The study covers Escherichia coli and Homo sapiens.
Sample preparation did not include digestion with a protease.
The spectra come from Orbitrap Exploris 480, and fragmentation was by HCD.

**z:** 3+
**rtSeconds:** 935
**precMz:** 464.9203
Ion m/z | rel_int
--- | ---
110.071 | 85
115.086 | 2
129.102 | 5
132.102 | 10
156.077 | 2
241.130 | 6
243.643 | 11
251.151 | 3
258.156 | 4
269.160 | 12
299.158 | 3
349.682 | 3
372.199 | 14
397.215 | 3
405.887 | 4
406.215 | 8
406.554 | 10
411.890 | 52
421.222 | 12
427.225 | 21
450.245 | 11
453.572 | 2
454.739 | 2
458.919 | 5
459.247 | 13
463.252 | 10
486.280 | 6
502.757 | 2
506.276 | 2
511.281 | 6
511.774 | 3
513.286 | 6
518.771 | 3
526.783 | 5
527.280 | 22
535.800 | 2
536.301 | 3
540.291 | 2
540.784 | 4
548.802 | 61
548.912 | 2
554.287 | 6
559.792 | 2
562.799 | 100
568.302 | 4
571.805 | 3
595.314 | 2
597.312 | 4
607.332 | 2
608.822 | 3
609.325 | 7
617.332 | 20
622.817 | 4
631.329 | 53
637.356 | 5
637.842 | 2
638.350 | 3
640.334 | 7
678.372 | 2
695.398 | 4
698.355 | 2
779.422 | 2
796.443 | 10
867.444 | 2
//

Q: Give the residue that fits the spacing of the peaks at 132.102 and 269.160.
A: The two peaks differ by 137.058; this matches histidine (H), residue mass 137.059.

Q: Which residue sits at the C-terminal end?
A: Leucine or isoleucine (L/I).

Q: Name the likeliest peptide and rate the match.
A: TRNPQTARQAHL (99%)

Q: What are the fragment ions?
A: 110.07 [immonium H]; 132.10 [y1]; 241.13 [b2-NH3]; 251.15 [y2-H2O]; 258.16 [b2]; 269.16 [y2]; 299.16 [b5²⁺]; 349.68 [b6²⁺]; 372.20 [b3]; 450.25 [y4-H2O]; 454.74 [b8-NH3²⁺]; 458.92 [precursor-H2O³⁺]; 459.25 [precursor-NH3³⁺]; 463.25 [b8²⁺]; 511.28 [y9²⁺]; 518.77 [b9-NH3²⁺]; 527.28 [b9²⁺]; 554.29 [b10-NH3²⁺]; 559.79 [y10-NH3²⁺]; 562.80 [b10²⁺]; 568.30 [y10²⁺]; 597.31 [b5]; 607.33 [y5-NH3]; 622.82 [b11-NH3²⁺]; 631.33 [b11²⁺]; 637.84 [y11-NH3²⁺]; 638.35 [y11-NH3²⁺+i]; 678.37 [y6-NH3]; 695.40 [y6]; 698.36 [b6]; 779.42 [y7-NH3]; 796.44 [y7]

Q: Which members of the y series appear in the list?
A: y1, y2, y6, y7, y9 and y10.